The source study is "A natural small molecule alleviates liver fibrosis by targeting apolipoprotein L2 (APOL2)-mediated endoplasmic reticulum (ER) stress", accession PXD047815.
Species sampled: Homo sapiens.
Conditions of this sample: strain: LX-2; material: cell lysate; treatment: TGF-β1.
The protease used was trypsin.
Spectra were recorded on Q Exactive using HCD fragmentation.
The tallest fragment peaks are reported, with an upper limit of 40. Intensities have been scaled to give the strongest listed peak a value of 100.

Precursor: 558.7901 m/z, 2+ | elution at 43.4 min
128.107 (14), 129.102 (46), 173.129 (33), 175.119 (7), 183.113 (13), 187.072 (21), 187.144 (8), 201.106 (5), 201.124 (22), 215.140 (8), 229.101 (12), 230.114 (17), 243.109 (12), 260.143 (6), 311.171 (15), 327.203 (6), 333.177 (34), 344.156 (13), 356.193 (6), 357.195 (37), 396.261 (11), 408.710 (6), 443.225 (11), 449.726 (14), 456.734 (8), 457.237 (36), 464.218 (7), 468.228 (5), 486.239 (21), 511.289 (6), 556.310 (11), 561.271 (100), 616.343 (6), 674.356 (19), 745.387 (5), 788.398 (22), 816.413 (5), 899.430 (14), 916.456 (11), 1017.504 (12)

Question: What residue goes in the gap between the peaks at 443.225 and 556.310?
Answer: The match is leucine or isoleucine (L/I): gap 113.085, residue mass 113.084.

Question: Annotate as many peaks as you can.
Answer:
- y(5), 561.27
- int PMK, 357.20
- y(3), 333.18
- a(2), 173.13
- y(7), 788.40
- b(2), 201.12
- y(2)-H2O, 187.07
- int PMKE, 486.24
- y(6), 674.36
- int TQ, 230.11
- b(3)-H2O, 311.17
- y(8)-H2O²⁺, 449.73
- y(8)-NH3, 899.43
- b(2)-H2O, 183.11
- int TQN, 344.16
- y(9), 1017.50
- int QN, 243.11
- int PM, 229.10
- b(4), 443.23
- b(5), 556.31
- y(8), 916.46
- y(4), 464.22
- int MK, 260.14
- int QNL, 356.19
- int PM-CO, 201.11

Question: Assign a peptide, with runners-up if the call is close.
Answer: VTQNLPMKEG
ID confidence: near certain, 99%

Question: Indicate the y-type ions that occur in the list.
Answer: y3, y4, y5, y6, y7, y8 and y9.

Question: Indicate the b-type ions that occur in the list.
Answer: b2, b4 and b5.

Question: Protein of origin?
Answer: Heterogeneous nuclear ribonucleoprotein U-like protein 2 (HNRNPUL2, Q1KMD3), residues 298 to 307.

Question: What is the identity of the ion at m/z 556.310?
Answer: It is b(5) at m/z 556.310: the first 5 residues (VTQNL), charge 1+.